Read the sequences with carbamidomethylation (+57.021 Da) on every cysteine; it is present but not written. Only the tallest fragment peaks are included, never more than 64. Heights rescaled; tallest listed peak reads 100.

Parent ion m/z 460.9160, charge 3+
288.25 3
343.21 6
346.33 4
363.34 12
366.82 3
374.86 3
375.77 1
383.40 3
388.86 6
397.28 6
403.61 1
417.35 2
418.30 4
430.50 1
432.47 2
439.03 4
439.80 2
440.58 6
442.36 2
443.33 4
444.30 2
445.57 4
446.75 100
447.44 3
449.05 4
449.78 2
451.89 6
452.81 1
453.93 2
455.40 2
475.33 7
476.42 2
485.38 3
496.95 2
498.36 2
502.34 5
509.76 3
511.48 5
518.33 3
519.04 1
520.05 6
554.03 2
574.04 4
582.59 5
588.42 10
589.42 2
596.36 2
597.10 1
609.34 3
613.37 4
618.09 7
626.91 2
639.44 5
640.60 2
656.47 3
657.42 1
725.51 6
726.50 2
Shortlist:
* RADAAK[Carbamyl]HLEAGAK [80%]
* [Carbamyl]-RADAAKHLEAGAK [10%]
Localization is not certain.
Protein match: Glyceraldehyde-3-phosphate dehydrogenase 1 (gapA, P09124)
Protein positions: 103-115
Observed mass: 1379.726 Da
Peaks accounted for (best match): 363.34 [y7^2+], 588.42 [y6], 475.33 [y5], 725.51 [y7], 343.21 [b3], 346.33 [y4], 518.33 [b9^2+], 656.47 [b6], 485.38 [b5], 589.42 [y6 iso1], 726.50 [y7 iso1], 476.42 [y5 iso1], 657.42 [b6 iso1]

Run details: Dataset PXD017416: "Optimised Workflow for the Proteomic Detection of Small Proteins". The sample derives from Bacillus subtilis subsp. subtilis str. 168. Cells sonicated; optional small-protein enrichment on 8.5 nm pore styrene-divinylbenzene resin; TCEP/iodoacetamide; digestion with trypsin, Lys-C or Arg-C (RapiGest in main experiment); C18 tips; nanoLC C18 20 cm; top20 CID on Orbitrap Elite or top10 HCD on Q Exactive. Cleavage enzyme: trypsin. Acquired with CID fragmentation. Fragment tolerance: 0.5 m/z.